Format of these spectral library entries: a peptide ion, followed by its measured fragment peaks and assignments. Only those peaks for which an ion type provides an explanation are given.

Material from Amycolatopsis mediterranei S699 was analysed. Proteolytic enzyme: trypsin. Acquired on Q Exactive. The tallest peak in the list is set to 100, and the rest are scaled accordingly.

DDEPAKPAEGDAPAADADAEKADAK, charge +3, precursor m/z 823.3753
200.140 8 y2-H2O
218.150 70 y2
231.061 32 b2
240.134 9 internal APA
297.191 69 internal PAK
355.161 37 internal PAEG
360.103 37 b3
366.697 8 y7^2
404.212 10 y4
459.730 10 y9^2
470.187 8 internal PAEGD
528.191 12 b5
541.221 16 internal PAEGDA
563.239 10 b11^2
636.805 100 y13^2
638.274 9 b6-H2O
732.385 32 y7
847.417 36 y8
906.908 47 y19^2
918.448 41 y9
1033.491 63 y10
1104.503 67 y11
1125.466 46 b11
1175.554 55 y12
1196.506 86 b12
1272.609 48 y13
Confidence: secure

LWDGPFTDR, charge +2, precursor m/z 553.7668
86.097 100 L/I immonium
120.081 19 F immonium
159.091 19 W immonium
175.119 20 y1
272.175 36 a2
300.169 15 b2
415.193 3 b3
635.314 22 y5
692.335 88 y6
807.363 86 y7
993.431 12 y8
Confidence: secure

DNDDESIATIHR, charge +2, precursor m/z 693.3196
110.071 4 H immonium
175.119 40 y1
202.082 9 a2
212.066 8 b2-H2O
213.050 10 b2-NH3
230.077 38 b2
231.060 5 internal DD
245.076 4 internal DE
295.151 3 y2-NH3
312.177 40 y2
314.098 4 internal DES-H2O
327.093 3 b3-H2O
328.077 15 b3-NH3
332.110 3 internal DES
345.104 18 b3
360.105 3 internal DDE
425.262 18 y3
443.103 10 b4-NH3
447.135 3 internal DDES
460.131 12 b4
526.308 40 y4
572.147 4 b5-NH3
580.321 4 y5-NH3
597.346 100 y5
658.193 4 b6-H2O
684.807 5 parent-NH3^2
710.430 40 y6
797.462 73 y7
908.492 9 y8-H2O
926.504 29 y8
1041.528 19 y9
1156.556 19 y10
Confidence: secure

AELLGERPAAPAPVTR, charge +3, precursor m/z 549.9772
173.092 44 a2
175.118 23 y1
197.127 4 internal PV
201.086 68 b2
201.122 6 internal VT
314.170 21 b3
455.262 4 y4-NH3
472.287 20 y4
543.323 4 y5
582.820 7 y11^2
611.336 100 y12^2
640.373 16 y6
667.879 74 y13^2
724.421 66 y14^2
879.494 16 y9
Confidence: secure